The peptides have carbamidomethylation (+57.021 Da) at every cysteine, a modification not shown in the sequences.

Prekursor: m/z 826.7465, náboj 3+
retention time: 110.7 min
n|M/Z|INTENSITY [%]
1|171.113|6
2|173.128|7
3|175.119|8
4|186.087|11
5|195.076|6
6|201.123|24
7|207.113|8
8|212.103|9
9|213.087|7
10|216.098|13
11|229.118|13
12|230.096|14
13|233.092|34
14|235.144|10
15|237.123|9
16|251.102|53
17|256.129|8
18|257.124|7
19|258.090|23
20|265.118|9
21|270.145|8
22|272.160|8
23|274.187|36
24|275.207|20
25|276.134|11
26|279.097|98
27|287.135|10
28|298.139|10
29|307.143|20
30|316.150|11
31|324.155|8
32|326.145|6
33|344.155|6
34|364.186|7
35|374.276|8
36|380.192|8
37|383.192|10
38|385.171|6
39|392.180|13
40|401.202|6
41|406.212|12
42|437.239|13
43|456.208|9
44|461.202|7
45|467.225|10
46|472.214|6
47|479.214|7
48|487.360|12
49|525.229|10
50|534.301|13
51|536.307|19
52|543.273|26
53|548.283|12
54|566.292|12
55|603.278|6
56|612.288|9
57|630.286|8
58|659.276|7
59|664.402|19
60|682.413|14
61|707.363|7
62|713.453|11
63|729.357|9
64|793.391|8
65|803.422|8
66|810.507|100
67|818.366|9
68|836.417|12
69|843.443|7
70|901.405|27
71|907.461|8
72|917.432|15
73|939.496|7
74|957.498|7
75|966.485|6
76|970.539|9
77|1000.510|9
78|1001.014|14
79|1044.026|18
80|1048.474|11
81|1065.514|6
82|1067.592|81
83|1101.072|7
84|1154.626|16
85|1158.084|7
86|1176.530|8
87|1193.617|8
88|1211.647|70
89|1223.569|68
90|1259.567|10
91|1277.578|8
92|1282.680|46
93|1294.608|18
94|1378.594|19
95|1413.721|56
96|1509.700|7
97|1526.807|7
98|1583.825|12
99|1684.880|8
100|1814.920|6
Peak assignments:
275.207 → y2 +KK
374.276 → y3 +V
487.360 → y4 +L
713.453 → y6 +PE
810.507 → y7 +P
970.539 → y8 +C
1067.592 → y9 +P
534.301 → y9^2
1154.626 → y10 +S
1211.647 → y11 +G
1282.680 → y12 +A
1413.721 → y13 +M
707.363 → y13^2
1526.807 → y14 +I
1583.825 → y15 +G
1684.880 → y16 +T
907.461 → y17^2 +E
1000.510 → y19^2 +SV
1044.026 → y20^2 +S
1158.084 → y22^2 +DL
279.097 → b2 +YD
392.180 → b3 +L
479.214 → b4 +S
1065.514 → b10
461.202 → b4-H2O
251.102 → a2
364.186 → a3
171.113 → int(GI)
173.128 → int(LS-CO)
201.123 → int(LS)
216.098 → int(AGS)
229.118 → int(DL)
230.096 → int(PC-CO)
258.090 → int(PC)
272.160 → int(TGI)
298.139 → int(DLS-H2O)
316.150 → int(DLS)
324.155 → int(PPE)
401.202 → int(ETGI)
437.239 → int(PPEL)
536.307 → int(PPELV)
664.402 → int(PPELVK)
1001.014 → y19^2 isotope
Proposed peptide: YDLSSVETGIMAGSPCPPELVKK
Confidence: confident
Other contenders: none found
PTMs: only the fixed ones
Elemental formula: C108H176N26O36S2
Monoisotopic mass: 2477.2182 Da
Mass error: -0.2 ppm
Explained intensity: 58%
Cleavages seen: 19 of 22
Species: Dicentrarchus labrax
Residues whose order the peaks leave open: S5-V6, P18-E19

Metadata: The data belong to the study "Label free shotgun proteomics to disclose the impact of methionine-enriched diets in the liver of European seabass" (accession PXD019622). The sample was obtained from Dicentrarchus labrax. The sample was digested using trypsin. Measured on Q Exactive.